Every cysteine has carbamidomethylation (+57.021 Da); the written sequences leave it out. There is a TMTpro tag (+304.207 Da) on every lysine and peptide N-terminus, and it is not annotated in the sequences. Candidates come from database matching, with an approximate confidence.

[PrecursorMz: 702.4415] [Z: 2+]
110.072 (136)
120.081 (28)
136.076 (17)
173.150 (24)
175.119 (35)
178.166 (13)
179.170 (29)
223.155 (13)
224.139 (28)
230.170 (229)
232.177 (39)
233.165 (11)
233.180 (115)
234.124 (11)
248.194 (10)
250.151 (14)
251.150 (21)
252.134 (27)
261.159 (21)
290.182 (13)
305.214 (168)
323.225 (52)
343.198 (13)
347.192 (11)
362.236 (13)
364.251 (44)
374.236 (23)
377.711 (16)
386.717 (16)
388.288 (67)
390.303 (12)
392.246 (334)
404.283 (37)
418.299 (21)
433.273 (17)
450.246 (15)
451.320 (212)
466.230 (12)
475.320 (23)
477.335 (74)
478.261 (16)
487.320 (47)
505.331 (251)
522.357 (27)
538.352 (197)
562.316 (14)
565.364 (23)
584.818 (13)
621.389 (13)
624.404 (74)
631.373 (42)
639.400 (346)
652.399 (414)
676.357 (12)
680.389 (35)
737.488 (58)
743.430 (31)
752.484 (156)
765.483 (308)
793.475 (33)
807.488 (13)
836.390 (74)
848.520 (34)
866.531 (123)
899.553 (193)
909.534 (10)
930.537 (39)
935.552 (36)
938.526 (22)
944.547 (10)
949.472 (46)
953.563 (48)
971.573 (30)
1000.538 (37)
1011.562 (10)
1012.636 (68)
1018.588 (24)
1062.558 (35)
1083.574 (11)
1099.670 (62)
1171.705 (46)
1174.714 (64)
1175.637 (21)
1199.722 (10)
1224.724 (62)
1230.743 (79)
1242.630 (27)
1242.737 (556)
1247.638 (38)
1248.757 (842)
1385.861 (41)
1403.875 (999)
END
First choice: SIFITSK
P(correct): 99%
Other contenders: none in contention
PTMs: only the fixed ones
Molecular formula: C53[13C]14H112N10[15N]4O17
Error: +0.2 ppm
Matched intensity: 54%
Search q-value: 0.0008
Species: Python bivittatus
Order not shown by the fragments: none
Fragment assignments: y1 at 451.320, y2 at 538.352, y3 at 639.400, y4 at 752.484, y5 at 899.553, y6 at 1012.636, b1 at 392.246, b2 at 505.331, b3 at 652.399, b4 at 765.483, b5 at 866.531, b6 at 953.563, y3-H2O at 621.389, b2-H2O at 487.320, b5-H2O at 848.520, b6-H2O at 935.552, a1 at 364.251, a2 at 477.335, a3 at 624.404, a4 at 737.488, prec at 1403.875, imm(F) at 120.081, intact tag at 305.214

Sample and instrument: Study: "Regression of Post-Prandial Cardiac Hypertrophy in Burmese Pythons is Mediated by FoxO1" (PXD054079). Sample: Python bivittatus. The sample: material: heart ventricle tissue; mixed: pooled feeding timepoints (TMT multiplex). Digest: trypsin. The instrument was Q Exactive HF-X. Multiply charged fragments may be listed at their singly charged m/z, since the data were charge-deconvoluted.